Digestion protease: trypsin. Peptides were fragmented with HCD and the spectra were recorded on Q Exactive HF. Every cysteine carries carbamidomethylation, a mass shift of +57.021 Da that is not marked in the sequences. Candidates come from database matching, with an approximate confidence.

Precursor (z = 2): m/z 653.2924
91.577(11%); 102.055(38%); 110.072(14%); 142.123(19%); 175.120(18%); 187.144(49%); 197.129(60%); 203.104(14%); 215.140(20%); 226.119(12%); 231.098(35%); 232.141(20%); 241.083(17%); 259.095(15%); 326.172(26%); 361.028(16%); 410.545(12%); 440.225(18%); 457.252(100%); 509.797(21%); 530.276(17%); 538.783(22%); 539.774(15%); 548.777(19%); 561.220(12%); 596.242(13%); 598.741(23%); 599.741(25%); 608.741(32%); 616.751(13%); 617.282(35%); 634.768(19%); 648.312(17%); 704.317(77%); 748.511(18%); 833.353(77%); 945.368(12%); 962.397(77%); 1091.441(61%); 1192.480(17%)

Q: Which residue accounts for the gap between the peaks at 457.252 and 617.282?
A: The interval measures 160.030 and matches cysteine (C) with carbamidomethylation, residue mass 160.031.

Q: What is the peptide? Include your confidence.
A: LTEEESCPQGR, near certain

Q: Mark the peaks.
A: y4 at 457.252, y7 at 833.353, y8 at 962.397, y6 at 704.317, y9 at 1091.441, b2-H2O at 197.129, a2 at 187.144, Imm-E at 102.055, y5 at 617.282, int(TE) at 231.098, b3-H2O at 326.172, b2 at 215.140, y2 at 232.141, y4-NH3 at 440.225, y1 at 175.120, int(EE-H2O) at 241.083, y10 at 1192.480, int(EE) at 259.095, int(TE-CO) at 203.104, int(PQ) at 226.119, y8-NH3 at 945.368

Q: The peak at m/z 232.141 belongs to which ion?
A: The identity of the m/z 232.141 peak is y2: the last 2 residues (GR), charge 1+.

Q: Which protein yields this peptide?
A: Pre-mRNA-splicing factor CWC22 (CWC22, P53333), residues 407 to 417.